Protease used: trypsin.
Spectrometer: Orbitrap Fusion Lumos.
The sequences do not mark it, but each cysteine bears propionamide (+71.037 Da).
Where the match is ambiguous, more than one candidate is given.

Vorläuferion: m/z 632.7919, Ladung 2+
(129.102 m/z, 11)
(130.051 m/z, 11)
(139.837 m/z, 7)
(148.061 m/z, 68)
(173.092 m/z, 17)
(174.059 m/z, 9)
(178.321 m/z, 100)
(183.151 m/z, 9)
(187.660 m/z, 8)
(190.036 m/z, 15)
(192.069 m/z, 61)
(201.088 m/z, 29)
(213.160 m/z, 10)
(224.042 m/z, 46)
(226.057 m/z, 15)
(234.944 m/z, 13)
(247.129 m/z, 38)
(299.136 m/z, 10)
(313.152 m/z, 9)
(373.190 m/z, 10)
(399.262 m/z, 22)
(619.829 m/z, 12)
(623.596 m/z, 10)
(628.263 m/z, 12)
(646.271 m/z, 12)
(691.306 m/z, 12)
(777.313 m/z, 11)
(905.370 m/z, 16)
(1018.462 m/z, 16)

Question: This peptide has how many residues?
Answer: It contains 11 residues.

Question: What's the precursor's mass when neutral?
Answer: By the relation M = (m/z − 1.00728) × 2, M is 1263.569 Da.

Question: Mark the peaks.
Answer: {"130.051": "y1-H2O", "148.061": "y1", "173.092": "a2", "201.088": "b2", "247.129": "y2", "373.190": "MQL internal", "628.263": "b6-H2O", "646.271": "b6", "777.313": "b7", "905.370": "b8", "1018.462": "b9"}

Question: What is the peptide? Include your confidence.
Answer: AEETSQMQLVE (prob. 99%)

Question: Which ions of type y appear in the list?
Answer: y1 and y2.

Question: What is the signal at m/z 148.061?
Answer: What appears at m/z 148.061 is y1, namely the last residue (E), charge 1+.

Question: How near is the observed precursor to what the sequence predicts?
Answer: Calculation gives m/z 632.7899, hence an error of +3.1 ppm.